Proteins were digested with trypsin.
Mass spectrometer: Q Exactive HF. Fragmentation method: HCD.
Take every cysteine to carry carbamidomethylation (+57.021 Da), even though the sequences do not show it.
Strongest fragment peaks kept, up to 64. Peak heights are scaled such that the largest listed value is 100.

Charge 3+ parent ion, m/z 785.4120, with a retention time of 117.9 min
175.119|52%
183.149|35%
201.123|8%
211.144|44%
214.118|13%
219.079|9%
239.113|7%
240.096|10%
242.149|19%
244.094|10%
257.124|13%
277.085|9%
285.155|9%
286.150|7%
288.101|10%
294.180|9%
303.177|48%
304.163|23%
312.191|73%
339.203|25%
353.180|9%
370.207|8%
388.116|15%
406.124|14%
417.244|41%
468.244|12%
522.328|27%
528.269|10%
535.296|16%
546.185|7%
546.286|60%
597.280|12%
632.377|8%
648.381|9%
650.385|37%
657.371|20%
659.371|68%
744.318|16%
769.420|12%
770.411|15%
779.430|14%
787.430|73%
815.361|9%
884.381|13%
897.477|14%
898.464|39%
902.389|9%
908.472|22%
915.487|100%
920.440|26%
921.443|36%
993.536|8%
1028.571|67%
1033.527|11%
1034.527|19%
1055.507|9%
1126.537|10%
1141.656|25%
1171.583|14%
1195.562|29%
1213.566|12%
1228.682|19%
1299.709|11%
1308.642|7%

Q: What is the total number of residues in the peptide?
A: Number of residues: 20.

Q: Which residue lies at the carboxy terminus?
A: Arginine, written R.

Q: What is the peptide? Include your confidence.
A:
  PLTPLQEEM[+15.9949]ASLLQQIEIER (confidence 99%)

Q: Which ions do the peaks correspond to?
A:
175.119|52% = y(1)
183.149|35% = a(2)
201.123|8% = internal-SL
211.144|44% = b(2)
214.118|13% = unknown
219.079|9% = internal-M[+15.9949]A
239.113|7% = unknown
240.096|10% = unknown
242.149|19% = internal-LQ
244.094|10% = unknown
257.124|13% = internal-QQ
277.085|9% = internal-EM[+15.9949]
285.155|9% = unknown
286.150|7% = y(2)-H2O
288.101|10% = unknown
294.180|9% = b(3)-H2O
303.177|48% = unknown
304.163|23% = y(2)
312.191|73% = b(3)
339.203|25% = internal-PLQ
353.180|9% = unknown
370.207|8% = internal-LQQ
388.116|15% = internal-EEM[+15.9949]-H2O
406.124|14% = internal-EEM[+15.9949]
417.244|41% = y(3)
468.244|12% = internal-PLQE
522.328|27% = b(5)
528.269|10% = unknown
535.296|16% = unknown
546.185|7% = unknown
546.286|60% = y(4)
597.280|12% = unknown
632.377|8% = b(6)-H2O
648.381|9% = unknown
650.385|37% = b(6)
657.371|20% = unknown
659.371|68% = y(5)
744.318|16% = internal-PLQEEM[+15.9949]
769.420|12% = y(6)-H2O
770.411|15% = unknown
779.430|14% = b(7)
787.430|73% = y(6)
815.361|9% = unknown
884.381|13% = unknown
897.477|14% = y(7)-H2O
898.464|39% = y(7)-NH3
902.389|9% = unknown
908.472|22% = b(8)
915.487|100% = y(7)
920.440|26% = unknown
921.443|36% = unknown
993.536|8% = unknown
1028.571|67% = y(8)
1033.527|11% = unknown
1034.527|19% = unknown
1055.507|9% = b(9)
1126.537|10% = b(10)
1141.656|25% = y(9)
1171.583|14% = unknown
1195.562|29% = b(11)-H2O
1213.566|12% = b(11)
1228.682|19% = y(10)
1299.709|11% = unknown
1308.642|7% = b(12)-H2O

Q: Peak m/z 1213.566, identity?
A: That peak, m/z 1213.566, is b(11): the first 11 residues (PLTPLQEEMAS), charge 1+.